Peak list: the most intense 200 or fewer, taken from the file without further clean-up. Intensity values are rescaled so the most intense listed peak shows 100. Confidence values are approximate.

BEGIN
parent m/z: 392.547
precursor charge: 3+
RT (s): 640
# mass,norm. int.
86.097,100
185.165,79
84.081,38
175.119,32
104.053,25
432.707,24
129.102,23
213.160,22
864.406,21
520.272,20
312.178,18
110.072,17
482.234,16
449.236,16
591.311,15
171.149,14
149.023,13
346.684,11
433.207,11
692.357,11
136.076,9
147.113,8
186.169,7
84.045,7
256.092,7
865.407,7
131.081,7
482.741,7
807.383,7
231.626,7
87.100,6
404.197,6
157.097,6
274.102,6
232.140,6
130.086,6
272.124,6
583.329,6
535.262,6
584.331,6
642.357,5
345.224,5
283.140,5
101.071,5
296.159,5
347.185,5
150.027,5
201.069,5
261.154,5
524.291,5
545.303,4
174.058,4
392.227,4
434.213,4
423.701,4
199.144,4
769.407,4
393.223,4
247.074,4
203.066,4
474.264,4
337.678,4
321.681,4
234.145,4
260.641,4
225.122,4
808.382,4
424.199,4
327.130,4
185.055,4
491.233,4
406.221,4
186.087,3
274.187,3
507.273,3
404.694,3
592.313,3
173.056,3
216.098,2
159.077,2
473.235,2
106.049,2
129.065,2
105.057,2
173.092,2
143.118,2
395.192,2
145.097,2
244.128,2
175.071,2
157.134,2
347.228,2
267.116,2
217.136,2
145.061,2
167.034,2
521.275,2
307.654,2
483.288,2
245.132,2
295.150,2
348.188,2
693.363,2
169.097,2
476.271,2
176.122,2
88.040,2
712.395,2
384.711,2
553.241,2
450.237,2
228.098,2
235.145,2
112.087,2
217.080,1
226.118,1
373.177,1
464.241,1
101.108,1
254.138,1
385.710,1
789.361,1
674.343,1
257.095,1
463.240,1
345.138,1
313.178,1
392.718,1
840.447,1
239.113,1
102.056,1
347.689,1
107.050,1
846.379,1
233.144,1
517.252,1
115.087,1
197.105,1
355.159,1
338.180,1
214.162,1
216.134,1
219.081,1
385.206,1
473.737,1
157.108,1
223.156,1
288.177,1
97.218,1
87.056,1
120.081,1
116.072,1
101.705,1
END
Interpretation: LVVGDTAAHHR [0.99]
Modified residues: none
Bonds covered: 9 of 10
Protein's organism: Myxococcus xanthus
Measured neutral mass: 1174.619 Da
Residues whose order the peaks leave open: L1-V2
Peak annotations:
86.097	Imm-L/I
87.100	Imm-L/I isotope
88.040	Imm-D
110.072	Imm-H
112.087	Imm-R-NH3
129.102	internal VG-CO
145.061	internal GD-CO
145.097	internal TA-CO
157.097	internal VG
157.108	y1-H2O
171.149	internal VV-CO
173.056	internal GD
173.092	internal TA
175.119	y1
176.122	y1 isotope
185.165	a2
186.169	a2 isotope
199.144	internal VV
213.160	b2
214.162	b2 isotope
217.080	internal DT
225.122	y3++
226.118	internal TAA-H2O
244.128	internal TAA
256.092	internal GDT-H2O
257.095	internal GDT-H2O isotope
260.641	y4++
272.124	internal VGD
274.102	internal GDT
295.150	y2-NH3
296.159	y5++
312.178	y2
313.178	y2 isotope
337.678	y6-H2O++
338.180	y6-H2O++ isotope
345.138	internal GDTA
346.684	y6++
347.185	y6++ isotope
347.689	y6++ 2nd isotope
395.192	y7-H2O++
404.197	y7++
423.701	y8-H2O++
424.199	y8-H2O++ isotope
432.707	y8++
433.207	y8++ isotope
449.236	y3
450.237	y3 isotope
473.235	y9-H2O++
473.737	y9-H2O++ isotope
520.272	y4
521.275	y4 isotope
591.311	y5
592.313	y5 isotope
674.343	y6-H2O
692.357	y6
693.363	y6 isotope
807.383	y7
808.382	y7 isotope
864.406	y8
865.407	y8 isotope

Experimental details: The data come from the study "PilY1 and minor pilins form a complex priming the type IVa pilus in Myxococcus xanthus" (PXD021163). Sample origin: Myxococcus xanthus DK 1622. Experimental condition: strain: DK1622 derivative. Digestion protease: trypsin. Source instrument: Q Exactive.